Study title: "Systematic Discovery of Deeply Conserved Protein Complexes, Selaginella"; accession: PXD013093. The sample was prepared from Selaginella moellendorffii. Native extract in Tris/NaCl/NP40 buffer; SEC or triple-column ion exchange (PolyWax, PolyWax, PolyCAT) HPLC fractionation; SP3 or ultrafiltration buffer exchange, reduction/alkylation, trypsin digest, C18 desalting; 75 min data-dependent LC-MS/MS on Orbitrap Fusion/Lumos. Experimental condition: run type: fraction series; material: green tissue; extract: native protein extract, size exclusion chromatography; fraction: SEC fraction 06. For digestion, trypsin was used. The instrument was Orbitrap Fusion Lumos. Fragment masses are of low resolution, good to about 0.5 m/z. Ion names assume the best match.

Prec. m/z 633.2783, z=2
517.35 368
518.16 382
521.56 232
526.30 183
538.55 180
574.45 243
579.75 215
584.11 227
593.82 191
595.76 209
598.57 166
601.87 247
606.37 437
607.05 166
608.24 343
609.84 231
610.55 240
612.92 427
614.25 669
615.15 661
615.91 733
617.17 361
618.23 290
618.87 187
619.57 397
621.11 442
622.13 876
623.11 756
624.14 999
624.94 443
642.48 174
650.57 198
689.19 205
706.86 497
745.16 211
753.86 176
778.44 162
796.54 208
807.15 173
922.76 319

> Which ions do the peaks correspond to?
mz,ion
521.56,y5
650.57,y6
778.44,y7
922.76,y9
584.11,y11++

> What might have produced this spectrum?
VDEGSQEADSTK
Confidence in the match: 99%

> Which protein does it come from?
Late embryogenesis abundant protein LEA-2 subgroup domain-containing protein (SELMODRAFT_233963, D8SG65), residues 82 to 93.